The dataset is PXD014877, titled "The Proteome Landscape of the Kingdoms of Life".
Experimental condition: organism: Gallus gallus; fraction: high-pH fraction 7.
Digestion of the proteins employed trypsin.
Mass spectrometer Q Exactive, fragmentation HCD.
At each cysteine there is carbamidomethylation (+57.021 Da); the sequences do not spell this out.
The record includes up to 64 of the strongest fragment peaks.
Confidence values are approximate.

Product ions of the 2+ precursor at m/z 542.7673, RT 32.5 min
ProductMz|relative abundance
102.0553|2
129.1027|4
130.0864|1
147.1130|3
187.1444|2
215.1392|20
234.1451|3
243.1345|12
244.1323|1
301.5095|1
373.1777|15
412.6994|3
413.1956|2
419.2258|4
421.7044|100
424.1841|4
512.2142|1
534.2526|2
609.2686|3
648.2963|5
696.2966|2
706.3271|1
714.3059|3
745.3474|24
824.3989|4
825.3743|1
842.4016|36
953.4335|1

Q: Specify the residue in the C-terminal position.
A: Lysine, symbol K.

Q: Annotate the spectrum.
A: 147.1130: y1, 234.1451: y2, 419.2258: y4, 534.2526: y5, 648.2963: y6, 745.3474: y7, 373.1777: y7++, 842.4016: y8, 421.7044: y8++, 243.1345: b2, 129.1027: y1-H2O, 130.0864: y1-NH3, 824.3989: y8-H2O, 825.3743: y8-NH3, 412.6994: y8-H2O++, 413.1956: y8-NH3++, 953.4335: y9-H2O, 215.1392: a2, 424.1841: int(PPND), 512.2142: int(PNDGQ), 102.0553: imm E

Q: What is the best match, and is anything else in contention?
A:
1. IEPPNDGQSK - firm

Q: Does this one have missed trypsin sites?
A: No.

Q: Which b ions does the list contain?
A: b2.